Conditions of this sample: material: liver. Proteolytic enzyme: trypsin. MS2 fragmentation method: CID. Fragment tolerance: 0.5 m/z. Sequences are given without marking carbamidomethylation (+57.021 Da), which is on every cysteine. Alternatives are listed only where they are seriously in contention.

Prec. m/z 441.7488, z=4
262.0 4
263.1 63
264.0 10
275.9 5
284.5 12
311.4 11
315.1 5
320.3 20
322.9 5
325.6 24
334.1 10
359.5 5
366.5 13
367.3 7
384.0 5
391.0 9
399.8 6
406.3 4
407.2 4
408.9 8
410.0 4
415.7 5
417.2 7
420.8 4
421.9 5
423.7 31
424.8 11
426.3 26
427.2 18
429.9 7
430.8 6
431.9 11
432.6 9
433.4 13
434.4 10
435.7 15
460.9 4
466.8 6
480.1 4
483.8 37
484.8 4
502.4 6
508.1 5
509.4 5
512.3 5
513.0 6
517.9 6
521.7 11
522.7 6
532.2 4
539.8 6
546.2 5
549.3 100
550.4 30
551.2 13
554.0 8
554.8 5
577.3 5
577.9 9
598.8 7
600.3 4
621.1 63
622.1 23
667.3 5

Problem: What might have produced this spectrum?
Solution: NSRLPVMVWIHGGGLK, 99%

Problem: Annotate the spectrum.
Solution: 483.8 y9^2+ | 549.3 y10^2+ | 334.1 b6^2+

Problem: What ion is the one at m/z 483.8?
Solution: The peak at m/z 483.8 comes from y9^2+, that is, the last 9 residues (VWIHGGGLK), charge 2+.